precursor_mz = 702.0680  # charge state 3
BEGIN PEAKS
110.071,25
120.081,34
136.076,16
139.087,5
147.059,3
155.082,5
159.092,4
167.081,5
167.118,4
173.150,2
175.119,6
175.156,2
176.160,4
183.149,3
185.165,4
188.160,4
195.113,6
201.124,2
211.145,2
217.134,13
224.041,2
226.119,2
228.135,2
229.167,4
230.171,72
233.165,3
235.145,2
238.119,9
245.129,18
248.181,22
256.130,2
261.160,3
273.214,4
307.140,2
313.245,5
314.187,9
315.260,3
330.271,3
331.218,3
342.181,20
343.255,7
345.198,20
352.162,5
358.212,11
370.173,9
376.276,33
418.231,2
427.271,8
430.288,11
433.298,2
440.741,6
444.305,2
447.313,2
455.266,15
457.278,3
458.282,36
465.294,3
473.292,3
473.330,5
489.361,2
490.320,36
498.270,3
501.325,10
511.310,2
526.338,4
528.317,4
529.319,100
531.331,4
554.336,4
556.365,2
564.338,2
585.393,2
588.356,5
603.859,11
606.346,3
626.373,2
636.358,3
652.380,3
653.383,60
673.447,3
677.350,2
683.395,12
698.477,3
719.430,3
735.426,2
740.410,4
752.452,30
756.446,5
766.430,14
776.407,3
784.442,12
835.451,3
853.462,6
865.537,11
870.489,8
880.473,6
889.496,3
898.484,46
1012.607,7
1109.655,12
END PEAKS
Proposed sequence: [+229.1629]-DLAPGTNPPFLVYNK[+229.1629] (firm, 99%)
Formula: C93[13C]8H156N20[15N]2O26
Precursor mass error: +2.4 ppm
Intensity explained: 75%
Cleavages seen: 14 of 14
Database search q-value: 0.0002
Taxon: Homo sapiens
Measured neutral mass: 2103.182 Da
Order taken from the database: none
Matched peaks:
120.081,imm F
136.076,imm Y
155.082,int PG
167.118,int PP-CO
195.113,int PP
217.134,int PF-CO
226.119,int APG
230.171,cleaved tag
233.165,int FL-CO
238.119,int PGT-H2O
245.129,int PF
256.130,int PGT
261.160,int FL
342.181,int PPF
345.198,b1
358.212,int PFL
370.173,int PGTN
376.276,y1
430.288,a2
455.266,int PPFL
458.282,b2
473.292,y2-NH3
490.320,y2
501.325,a3
511.310,b3-H2O
529.319,b3
554.336,int PPFLV
603.859,y8++
626.373,b4
636.358,y3-NH3
653.383,y3
683.395,b5
735.426,y4-NH3
752.452,y4
756.446,a6
766.430,b6-H2O
784.442,b6
865.537,y5
870.489,a7
880.473,b7-H2O
898.484,b7
1012.607,y6
1109.655,y7

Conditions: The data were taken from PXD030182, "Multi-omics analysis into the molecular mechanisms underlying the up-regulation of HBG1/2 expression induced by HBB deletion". The sample comes from Homo sapiens. Conditions of this sample: strain: HUDEP2; material: cells; mixed conditions: wild type and HBB knockout. The digest was prepared with trypsin. MS instrument: LTQ Orbitrap | fragmentation: HCD.